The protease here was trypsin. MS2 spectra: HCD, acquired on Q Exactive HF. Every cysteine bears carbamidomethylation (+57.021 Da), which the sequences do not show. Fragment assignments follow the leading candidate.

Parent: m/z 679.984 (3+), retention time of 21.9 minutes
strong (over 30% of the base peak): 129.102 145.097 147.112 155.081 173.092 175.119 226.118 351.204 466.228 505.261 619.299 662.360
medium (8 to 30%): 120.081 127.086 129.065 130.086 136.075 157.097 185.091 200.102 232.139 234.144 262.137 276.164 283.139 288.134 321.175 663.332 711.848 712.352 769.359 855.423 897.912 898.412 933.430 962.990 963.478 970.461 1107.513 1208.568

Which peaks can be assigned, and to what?
147.11 is y1, 234.14 is y2, 321.18 is y3, 505.26 is y5, 619.30 is y6, 855.42 is y8, 970.46 is y9, 1107.51 is y10, 1208.57 is y11, 711.85 is y13++, 769.36 is y14++, 897.91 is y17++, 933.43 is y18++, 173.09 is b2, 129.10 is y1-H2O, 130.09 is y1-NH3, 155.08 is b2-H2O, 226.12 is b3-H2O, 283.14 is b4-H2O, 145.10 is a2, 129.07 is internal-AG, 157.10 is internal-PS-CO, 185.09 is internal-PS, 200.10 is internal-AGA, 712.35 is y13++ iso1, 898.41 is y17++ iso1

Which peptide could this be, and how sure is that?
{"ATAGAEDTLTHDHVNPSSSK": 0.99}

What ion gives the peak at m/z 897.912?
The m/z 897.912 peak is y17++, meaning the last 17 residues (GAEDTLTHDHVNPSSSK), charge 2+.

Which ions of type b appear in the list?
b2.

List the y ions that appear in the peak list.
y1, y2, y3, y5, y6, y8, y9, y10, y11, y13, y14, y17 and y18.

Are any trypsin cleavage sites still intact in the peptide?
The peptide contains none.